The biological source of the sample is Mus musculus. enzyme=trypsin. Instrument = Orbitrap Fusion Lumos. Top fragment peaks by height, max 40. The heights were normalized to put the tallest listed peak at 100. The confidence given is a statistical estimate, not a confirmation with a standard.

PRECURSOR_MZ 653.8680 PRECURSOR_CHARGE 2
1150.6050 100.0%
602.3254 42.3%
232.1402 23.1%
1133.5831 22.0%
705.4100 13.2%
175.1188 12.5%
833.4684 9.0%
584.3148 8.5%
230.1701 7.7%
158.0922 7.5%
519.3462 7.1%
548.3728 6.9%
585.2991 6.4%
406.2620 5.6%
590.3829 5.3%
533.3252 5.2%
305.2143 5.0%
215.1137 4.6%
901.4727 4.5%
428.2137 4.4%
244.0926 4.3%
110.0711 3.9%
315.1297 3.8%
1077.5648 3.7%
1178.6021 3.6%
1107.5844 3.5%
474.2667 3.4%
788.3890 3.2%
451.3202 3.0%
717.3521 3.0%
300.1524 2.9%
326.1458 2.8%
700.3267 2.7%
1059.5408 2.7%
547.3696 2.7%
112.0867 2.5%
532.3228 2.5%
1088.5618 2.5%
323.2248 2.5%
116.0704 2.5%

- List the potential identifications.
  [+304.2071]-TLADQLEGR (prob. 99%)

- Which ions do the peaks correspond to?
  175.1188 y1
232.1402 y2
474.2667 y4
602.3254 y5
717.3521 y6
788.3890 y7
901.4727 y8
406.2620 b1
519.3462 b2
590.3829 b3
705.4100 b4
833.4684 b5
158.0922 y1-17
215.1137 y2-17
584.3148 y5-18
585.2991 y5-17
700.3267 y6-17
244.0926 internal DQ
300.1524 internal LAD
315.1297 internal ADQ
428.2137 internal LADQ
112.0867 imm R-17
305.2143 tag ion